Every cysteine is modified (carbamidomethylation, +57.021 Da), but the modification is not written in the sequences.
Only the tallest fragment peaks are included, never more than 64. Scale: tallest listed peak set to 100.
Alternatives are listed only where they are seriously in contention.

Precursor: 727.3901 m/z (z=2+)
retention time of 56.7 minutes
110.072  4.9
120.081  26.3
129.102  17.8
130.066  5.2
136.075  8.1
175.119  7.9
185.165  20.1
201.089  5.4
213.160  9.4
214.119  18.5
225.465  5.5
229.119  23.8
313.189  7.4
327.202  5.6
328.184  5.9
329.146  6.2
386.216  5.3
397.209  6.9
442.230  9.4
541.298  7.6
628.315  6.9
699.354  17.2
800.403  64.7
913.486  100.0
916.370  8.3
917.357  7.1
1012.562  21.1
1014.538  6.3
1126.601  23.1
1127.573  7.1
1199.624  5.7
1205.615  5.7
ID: LDVNVITANQGPGR
Probability correct: 99%
Other contenders: nothing close
Chemical formula: C61H104N20O21; Matched intensity: 76%; Bonds covered: 9 of 13; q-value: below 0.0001; Species: Solanum lycopersicum; Observed mass: 1452.766 Da; Residues the ladder does not order: L1-D2, N9-Q10, G11-G13
Matched peaks: 913.486 y9; 800.403 y8; 229.119 b2; 1126.601 y11; 1012.562 y10; 185.165 internal VI-CO; 214.119 internal VN; 699.354 y7; 213.160 internal VI; 442.230 b4; 175.119 y1; 541.298 b5; 313.189 internal VNV; 628.315 y6; 329.146 internal DVN; 328.184 b3; 1205.615 b12-NH3; 327.202 internal NVI; 386.216 y4

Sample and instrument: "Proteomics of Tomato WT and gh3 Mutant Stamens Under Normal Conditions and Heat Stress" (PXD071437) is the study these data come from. Species: Solanum lycopersicum. Experimental condition: strain: Micro-Tom; material: stamens from 10 mm floral buds. Protease used: trypsin. MS instrument: Q Exactive.